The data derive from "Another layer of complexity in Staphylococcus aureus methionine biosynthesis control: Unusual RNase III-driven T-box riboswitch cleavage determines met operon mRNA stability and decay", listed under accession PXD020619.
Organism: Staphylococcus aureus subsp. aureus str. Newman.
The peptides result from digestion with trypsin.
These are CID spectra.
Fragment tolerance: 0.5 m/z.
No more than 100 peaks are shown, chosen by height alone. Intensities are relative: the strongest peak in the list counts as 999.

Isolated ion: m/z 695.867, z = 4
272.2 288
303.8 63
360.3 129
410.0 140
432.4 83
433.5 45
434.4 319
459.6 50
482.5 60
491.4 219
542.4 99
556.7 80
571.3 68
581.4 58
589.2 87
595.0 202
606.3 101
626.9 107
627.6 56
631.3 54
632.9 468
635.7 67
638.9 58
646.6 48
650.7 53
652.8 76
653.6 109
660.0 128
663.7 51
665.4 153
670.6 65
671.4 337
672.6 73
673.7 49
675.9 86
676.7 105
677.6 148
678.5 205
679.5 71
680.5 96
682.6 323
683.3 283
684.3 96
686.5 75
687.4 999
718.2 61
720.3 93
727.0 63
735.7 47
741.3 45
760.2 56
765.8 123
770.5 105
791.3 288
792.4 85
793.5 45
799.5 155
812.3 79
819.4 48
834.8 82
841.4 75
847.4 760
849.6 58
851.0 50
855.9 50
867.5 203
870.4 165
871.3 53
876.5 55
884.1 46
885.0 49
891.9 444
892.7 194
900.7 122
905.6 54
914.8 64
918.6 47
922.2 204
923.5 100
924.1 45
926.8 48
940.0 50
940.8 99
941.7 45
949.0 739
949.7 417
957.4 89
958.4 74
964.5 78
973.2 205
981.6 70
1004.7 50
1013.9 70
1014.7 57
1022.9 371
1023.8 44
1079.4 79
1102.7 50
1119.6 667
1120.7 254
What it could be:
#1 QLGSTHIVVGR(+10.01)PITQSDNPVESYHK(+8.01), very strong
Modifications: a heavy SILAC label on R11 and a heavy SILAC label on K25; Elemental formula: C108[13C]12H192N30[15N]6O39; Calculated monoisotopic mass: 2779.4372 Da; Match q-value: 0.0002; Protein match: Orotidine 5'-phosphate decarboxylase (pyrF, A6QGA5); Protein positions: 199-223; Organism: Staphylococcus aureus; Neutral mass: 2779.439 Da; Residues whose order the peaks leave open: Q1-L2, G3-I7, V9-Q15, S16-D17, S22-K25
Matched peaks: 434.4 [y7^2], 491.4 [y8^2], 542.4 [y4], 606.3 [b6-H2O], 671.4 [y5], 672.6 [y5+i], 770.5 [y6], 799.5 [b15^2], 847.4 [y23^3], 867.5 [y7], 900.7 [b17^2], 957.4 [b18^2], 973.2 [y17^2], 981.6 [y8], 1022.9 [y18^2]